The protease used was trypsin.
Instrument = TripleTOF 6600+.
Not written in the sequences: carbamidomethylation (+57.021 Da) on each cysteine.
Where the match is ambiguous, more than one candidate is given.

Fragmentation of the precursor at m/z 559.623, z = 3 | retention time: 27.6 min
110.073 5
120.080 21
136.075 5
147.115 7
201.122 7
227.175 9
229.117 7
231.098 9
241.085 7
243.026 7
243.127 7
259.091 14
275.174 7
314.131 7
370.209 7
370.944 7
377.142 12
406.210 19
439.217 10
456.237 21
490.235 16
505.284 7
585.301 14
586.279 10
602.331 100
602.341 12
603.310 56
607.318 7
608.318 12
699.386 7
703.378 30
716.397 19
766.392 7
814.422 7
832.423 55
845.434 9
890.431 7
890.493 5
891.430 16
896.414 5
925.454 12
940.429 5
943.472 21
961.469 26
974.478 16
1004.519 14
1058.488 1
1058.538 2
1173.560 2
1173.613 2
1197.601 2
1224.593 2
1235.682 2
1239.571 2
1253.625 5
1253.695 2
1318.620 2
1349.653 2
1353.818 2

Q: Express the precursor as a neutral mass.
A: Computed: 1675.847 Da. Method: (m/z − 1.00728) × 3.

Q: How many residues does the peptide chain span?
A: The peptide is 14 residues long.

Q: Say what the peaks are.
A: 147.115 (y1), 275.174 (y2), 406.210 (y3), 505.284 (y4), 602.331 (y5), 703.378 (y6), 832.423 (y7), 961.469 (y8), 377.142 (b3), 490.235 (b4), 603.310 (b5), 716.397 (b6), 845.434 (b7), 974.478 (b8), 814.422 (y7-H2O), 943.472 (y8-H2O), 585.301 (b5-H2O), 586.279 (b5-NH3), 1058.488 (b9-NH3), 1253.625 (b11-H2O), 201.122 (internal DL-CO), 227.175 (internal LL), 229.117 (internal DL), 231.098 (internal ET), 259.091 (internal EE), 120.080 (imm(F))

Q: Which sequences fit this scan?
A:
1) FNDLLIEETPVMQK	99%